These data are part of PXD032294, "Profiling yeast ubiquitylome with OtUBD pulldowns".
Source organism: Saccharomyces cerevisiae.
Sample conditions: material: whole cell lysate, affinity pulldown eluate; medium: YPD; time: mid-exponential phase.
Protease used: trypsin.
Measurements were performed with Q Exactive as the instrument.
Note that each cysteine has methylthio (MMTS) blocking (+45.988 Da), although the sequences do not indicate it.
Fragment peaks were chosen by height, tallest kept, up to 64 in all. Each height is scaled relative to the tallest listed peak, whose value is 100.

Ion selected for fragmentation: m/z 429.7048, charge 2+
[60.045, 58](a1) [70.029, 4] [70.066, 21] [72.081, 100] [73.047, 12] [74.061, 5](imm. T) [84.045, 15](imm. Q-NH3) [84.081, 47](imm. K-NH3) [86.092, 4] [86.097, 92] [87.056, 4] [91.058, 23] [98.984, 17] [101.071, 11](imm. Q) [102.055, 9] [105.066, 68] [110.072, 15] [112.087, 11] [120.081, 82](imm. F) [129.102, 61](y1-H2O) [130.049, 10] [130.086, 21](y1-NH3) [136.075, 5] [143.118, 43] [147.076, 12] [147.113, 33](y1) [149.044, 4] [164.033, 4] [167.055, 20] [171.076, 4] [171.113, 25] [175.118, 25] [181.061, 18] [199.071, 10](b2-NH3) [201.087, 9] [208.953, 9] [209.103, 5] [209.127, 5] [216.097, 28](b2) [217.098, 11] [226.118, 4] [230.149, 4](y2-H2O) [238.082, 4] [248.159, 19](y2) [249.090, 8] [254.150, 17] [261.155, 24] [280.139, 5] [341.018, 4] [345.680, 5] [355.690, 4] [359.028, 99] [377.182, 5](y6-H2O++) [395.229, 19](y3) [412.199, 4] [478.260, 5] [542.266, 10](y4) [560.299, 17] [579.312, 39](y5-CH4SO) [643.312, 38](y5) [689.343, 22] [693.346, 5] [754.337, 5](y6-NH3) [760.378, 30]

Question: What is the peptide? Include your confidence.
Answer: SQTM(ox)FTK
Conf.: 0.99

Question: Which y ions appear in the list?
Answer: y1, y2, y3, y4 and y5.